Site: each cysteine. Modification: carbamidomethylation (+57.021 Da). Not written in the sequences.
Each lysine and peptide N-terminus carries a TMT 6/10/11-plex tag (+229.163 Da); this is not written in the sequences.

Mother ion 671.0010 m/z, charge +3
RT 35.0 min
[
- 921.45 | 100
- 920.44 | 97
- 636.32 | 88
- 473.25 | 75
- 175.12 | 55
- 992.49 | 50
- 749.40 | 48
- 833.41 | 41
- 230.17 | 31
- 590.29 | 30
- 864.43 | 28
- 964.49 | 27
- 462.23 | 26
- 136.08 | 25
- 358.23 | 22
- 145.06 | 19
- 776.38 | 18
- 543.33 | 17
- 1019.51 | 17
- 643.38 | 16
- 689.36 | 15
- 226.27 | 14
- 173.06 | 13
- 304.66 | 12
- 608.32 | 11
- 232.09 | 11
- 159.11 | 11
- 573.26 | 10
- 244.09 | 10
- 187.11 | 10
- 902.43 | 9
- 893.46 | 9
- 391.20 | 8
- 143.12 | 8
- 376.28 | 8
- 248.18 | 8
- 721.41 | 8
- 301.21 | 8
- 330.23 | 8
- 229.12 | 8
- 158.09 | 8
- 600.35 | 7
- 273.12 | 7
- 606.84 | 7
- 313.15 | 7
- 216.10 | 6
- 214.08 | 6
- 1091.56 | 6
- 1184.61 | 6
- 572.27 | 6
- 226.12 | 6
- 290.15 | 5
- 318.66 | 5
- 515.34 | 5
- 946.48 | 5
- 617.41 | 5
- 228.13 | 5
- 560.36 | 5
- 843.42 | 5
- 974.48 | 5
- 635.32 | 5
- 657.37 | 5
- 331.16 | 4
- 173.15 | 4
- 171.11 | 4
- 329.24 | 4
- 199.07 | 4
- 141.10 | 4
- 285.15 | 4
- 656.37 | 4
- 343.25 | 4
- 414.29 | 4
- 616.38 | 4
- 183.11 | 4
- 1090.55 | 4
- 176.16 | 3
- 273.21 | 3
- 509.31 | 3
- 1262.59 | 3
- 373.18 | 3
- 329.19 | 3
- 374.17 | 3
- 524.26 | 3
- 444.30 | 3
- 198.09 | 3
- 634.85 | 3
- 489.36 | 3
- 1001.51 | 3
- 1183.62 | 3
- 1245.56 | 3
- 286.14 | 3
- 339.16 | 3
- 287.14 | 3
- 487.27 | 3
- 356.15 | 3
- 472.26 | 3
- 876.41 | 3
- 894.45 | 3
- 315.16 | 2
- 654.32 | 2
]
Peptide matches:
1. QDYLN[+0.9840]GAVSGSVQATDR 0.99
Calculated monoisotopic mass: 2009.9857 Da; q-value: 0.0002; Protein match: Ubiquitin-conjugating enzyme E2 Q1 (UBE2Q1, Q7Z7E8); Organism: Homo sapiens; Precursor neutral mass: 2009.981 Da; Order taken from the database: none
Peak labels: y1+ at 175.12 | y2+ at 290.15 | y3+ at 391.20 | y4+ at 462.23 | y5+ at 590.29 | y6+ at 689.36 | y7+ at 776.38 | y8+ at 833.41 | y9+ at 920.44 | y10+ at 1019.51 | y11+ at 1090.55 | y13+ at 1262.59 | b1+ at 358.23 | b2+ at 473.25 | b3+ at 636.32 | b4+ at 749.40 | b5+ at 864.43 | b6+ at 921.45 | b7+ at 992.49 | b8+ at 1091.56 | y1-NH3+ at 158.09 | y2-NH3+ at 273.12 | y3-H2O+ at 373.18 | y3-NH3+ at 374.17 | y5-H2O+ at 572.27 | y5-NH3+ at 573.26 | y5-NH3++ at 287.14 | y9-H2O+ at 902.43 | y10-H2O+ at 1001.51 | y13-NH3+ at 1245.56 | b7-H2O+ at 974.48 | a1+ at 330.23 | a3+ at 608.32 | a4+ at 721.41 | a7+ at 964.49 | int AV-CO at 143.12 | int SG at 145.06 | int VS-CO at 159.11 | int AV at 171.11 | int N[+0.9840]G at 173.06 | int VS at 187.11 | int SGS-H2O at 214.08 | int VQ at 228.13 | int LN[+0.9840] at 229.12 | int SGS at 232.09 | int N[+0.9840]GA at 244.09 | int LN[+0.9840]G at 286.14 | int SVQ at 315.16 | int VSGS at 331.16 | imm Y at 136.08 | cleaved tag at 230.17

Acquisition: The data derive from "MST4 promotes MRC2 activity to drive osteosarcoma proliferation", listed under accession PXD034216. Biological source: Homo sapiens. Sample conditions: strain: SaOS-2; material: osteosarcoma cells; tmt mix: MST4 overexpression and empty vector control, three replicates each. Proteins were subjected to digestion with trypsin. Spectra from Orbitrap Fusion, fragmentation method HCD.